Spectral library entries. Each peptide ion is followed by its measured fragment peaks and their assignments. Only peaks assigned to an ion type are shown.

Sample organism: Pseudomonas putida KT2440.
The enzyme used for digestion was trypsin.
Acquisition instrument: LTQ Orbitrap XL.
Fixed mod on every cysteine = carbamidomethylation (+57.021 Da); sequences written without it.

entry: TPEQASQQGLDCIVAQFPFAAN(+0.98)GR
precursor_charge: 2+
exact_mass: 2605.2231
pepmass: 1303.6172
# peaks
232.140: 69 = y2
347.167: 43 = y3
418.207: 14 = y4
489.240: 7 = y5
527.246: 7 = b5
733.360: 100 = y7
870.391: 7 = b8
880.429: 54 = y8
1008.489: 18 = y9
1079.523: 56 = y10
1155.537: 7 = b11
1178.598: 23 = y11
1451.714: 13 = y13
1527.692: 9 = b14
1566.721: 21 = y14
1736.829: 35 = y16
1847.879: 4 = y17-NH3
1873.845: 3 = b17
2080.005: 9 = y19
How sure: very high, 99%

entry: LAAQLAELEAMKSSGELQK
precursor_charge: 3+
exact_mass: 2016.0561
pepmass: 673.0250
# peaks
147.112: 26 = y1
157.133: 73 = a2
185.128: 100 = b2
200.102: 40 = int(AQ)
256.165: 6 = b3
275.171: 14 = y2
300.153: 6 = int(GEL)
725.362: 6 = y13(2+)
748.386: 47 = y7
760.883: 78 = y14(2+)
817.426: 65 = y15(2+)
872.947: 14 = y16-NH3(2+)
916.972: 38 = y17(2+)
1078.552: 11 = y10
1207.597: 14 = y11
How sure: high, 85%